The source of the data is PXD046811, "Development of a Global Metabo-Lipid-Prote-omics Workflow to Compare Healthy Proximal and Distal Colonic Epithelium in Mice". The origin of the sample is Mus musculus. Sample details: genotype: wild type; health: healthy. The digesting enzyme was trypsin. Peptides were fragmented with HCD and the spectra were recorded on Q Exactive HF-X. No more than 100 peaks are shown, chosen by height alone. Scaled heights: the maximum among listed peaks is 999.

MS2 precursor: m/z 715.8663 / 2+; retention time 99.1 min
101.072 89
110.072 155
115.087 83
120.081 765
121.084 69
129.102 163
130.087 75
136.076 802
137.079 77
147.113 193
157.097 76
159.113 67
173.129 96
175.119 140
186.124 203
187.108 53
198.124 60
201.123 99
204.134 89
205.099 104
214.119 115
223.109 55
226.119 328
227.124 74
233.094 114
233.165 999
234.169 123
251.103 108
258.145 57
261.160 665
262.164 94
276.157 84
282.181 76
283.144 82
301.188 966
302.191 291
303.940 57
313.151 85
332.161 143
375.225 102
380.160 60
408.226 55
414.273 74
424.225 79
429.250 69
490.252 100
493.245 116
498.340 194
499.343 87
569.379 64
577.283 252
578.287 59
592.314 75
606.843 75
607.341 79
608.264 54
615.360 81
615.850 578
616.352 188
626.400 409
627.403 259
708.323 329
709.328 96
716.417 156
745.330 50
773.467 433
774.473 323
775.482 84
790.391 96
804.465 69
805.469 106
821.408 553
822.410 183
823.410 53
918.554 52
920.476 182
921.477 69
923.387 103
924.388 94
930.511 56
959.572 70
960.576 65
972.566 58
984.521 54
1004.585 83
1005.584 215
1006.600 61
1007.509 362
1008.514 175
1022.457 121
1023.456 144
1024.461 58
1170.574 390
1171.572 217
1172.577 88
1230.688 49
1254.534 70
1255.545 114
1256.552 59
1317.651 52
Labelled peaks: 147.113: y1 | 276.157: y2 | 375.225: y3 | 490.252: y4 | 577.283: y5 | 708.323: y6 | 821.408: y7 | 920.476: y8 | 1007.509: y9 | 1170.574: y10 | 1317.651: y11 | 261.160: b2 | 424.225: b3 | 129.102: y1-H2O | 130.087: y1-NH3 | 258.145: y2-H2O | 493.245: b4-H2O | 592.314: b5-H2O | 233.165: a2 | 159.113: internal SV-CO | 187.108: internal SV | 223.109: internal YS-CO | 233.094: internal YS-H2O | 251.103: internal YS | 120.081: imm. F | 136.076: imm. Y | 121.084: imm. F isotope | 137.079: imm. Y isotope | 234.169: a2 isotope | 262.164: b2 isotope | 578.287: y5 isotope | 709.328: y6 isotope | 822.410: y7 isotope | 823.410: y7 2nd isotope | 921.477: y8 isotope | 1008.514: y9 isotope | 1171.572: y10 isotope | 1172.577: y10 2nd isotope
Call: LFYSVLMSDVEK
Estimated confidence: near certain
Elemental formula: C66H103N13O20S | Precursor mass error: +1.2 ppm | Bonds covered: 11 of 11 | Protein: NADP-dependent malic enzyme (Me1, P06801) | Location: 85-96 | Order not shown by the fragments: none
Looks chimeric with: NVVGDHADDVYSVFGAPILR (3+), giving 175.119: y1 | 214.119: b2 | 498.340: y4 | 569.379: y5 | 626.400: y6 | 773.467: y7 | 923.387: b9 | 959.572: y9 | 1022.457: b10